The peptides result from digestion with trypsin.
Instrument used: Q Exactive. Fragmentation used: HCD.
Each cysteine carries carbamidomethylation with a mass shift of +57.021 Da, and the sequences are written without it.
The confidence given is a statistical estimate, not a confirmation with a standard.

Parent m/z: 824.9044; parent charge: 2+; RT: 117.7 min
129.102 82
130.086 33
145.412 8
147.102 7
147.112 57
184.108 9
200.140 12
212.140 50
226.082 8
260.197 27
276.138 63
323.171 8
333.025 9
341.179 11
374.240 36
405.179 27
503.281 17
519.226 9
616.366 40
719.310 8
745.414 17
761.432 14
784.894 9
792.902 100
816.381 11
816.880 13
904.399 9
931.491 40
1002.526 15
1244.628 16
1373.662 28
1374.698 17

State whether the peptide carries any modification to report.
Yes, report oxidation on M1.

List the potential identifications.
{"M(+15.99)KENQAWELENIK": "near certain"}

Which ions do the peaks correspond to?
792.902 → parent-CH4SO^2+
129.102 → y1-H2O
276.138 → b2
147.112 → y1
212.140 → b2-CH4SO
616.366 → y5
931.491 → y7
374.240 → y3
130.086 → y1-NH3
1373.662 → y11
260.197 → y2
405.179 → b3
745.414 → y6
503.281 → y4
1244.628 → y10
1002.526 → y8
816.880 → parent-NH3^2+ 13C
341.179 → b3-CH4SO
816.381 → parent-NH3^2+
519.226 → b4
904.399 → b7